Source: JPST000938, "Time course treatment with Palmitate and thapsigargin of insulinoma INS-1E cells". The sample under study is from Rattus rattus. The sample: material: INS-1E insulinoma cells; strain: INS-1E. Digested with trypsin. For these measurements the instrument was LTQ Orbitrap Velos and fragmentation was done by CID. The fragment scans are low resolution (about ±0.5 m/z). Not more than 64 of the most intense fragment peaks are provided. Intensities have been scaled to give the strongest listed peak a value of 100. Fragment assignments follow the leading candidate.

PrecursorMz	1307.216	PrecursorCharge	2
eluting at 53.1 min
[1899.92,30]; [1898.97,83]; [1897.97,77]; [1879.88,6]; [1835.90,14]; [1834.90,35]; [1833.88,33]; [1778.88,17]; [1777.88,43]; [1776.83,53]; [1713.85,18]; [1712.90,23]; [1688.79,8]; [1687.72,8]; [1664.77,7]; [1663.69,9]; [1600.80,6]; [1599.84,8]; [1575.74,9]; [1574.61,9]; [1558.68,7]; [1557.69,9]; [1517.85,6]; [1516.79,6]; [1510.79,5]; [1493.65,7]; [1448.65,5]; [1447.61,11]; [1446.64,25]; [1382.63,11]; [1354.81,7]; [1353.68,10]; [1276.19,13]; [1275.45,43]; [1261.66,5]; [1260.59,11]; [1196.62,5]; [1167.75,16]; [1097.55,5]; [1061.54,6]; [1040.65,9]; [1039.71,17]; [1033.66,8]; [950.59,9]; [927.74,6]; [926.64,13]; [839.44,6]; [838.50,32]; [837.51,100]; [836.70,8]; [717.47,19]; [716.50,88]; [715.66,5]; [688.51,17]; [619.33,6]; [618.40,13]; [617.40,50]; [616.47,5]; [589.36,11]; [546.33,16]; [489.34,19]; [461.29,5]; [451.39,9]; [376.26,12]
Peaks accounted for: 451.39 (y1+), 837.51 (y4+), 950.59 (y5+), 1097.55 (y6+), 1260.59 (y7+), 1446.64 (y9+), 1574.61 (y10+), 1687.72 (y11+), 1897.97 (y13+), 376.26 (b1+), 489.34 (b2+), 546.33 (b3+), 617.40 (b4+), 716.50 (b5+), 926.64 (b7+), 1039.71 (b8+), 1167.75 (b9+), 1353.68 (b11+), 1516.79 (b12+), 1776.83 (b14+), 1557.69 (y10-NH3+), 1879.88 (y13-H2O+), 461.29 (a2+), 589.36 (a4+), 688.51 (a5+), 618.40 (b4+ 13C), 717.47 (b5+ 13C), 838.50 (y4+ 13C), 927.74 (b7+ 13C), 1040.65 (b8+ 13C), 1261.66 (y7+ 13C), 1354.81 (b11+ 13C), 1447.61 (y9+ 13C), 1517.85 (b12+ 13C), 1558.68 (y10-NH3+ 13C), 1575.74 (y10+ 13C), 1688.79 (y11+ 13C), 1777.88 (b14+ 13C), 1898.97 (y13+ 13C)
Putative peptide: [iTRAQ8plex]-AIGAVPLIQGEYM[Oxidation]IPC[Carbamidomethyl]EK[iTRAQ8plex] (confidence 99%)
Elemental formula: C103[13C]14H193N27[15N]2O33S2; Intensity explained: 72%; Bonds covered: 13 of 17; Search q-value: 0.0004; From protein: Cathepsin D (Ctsd, P24268); Protein positions: 309-326; Neutral mass: 2612.417 Da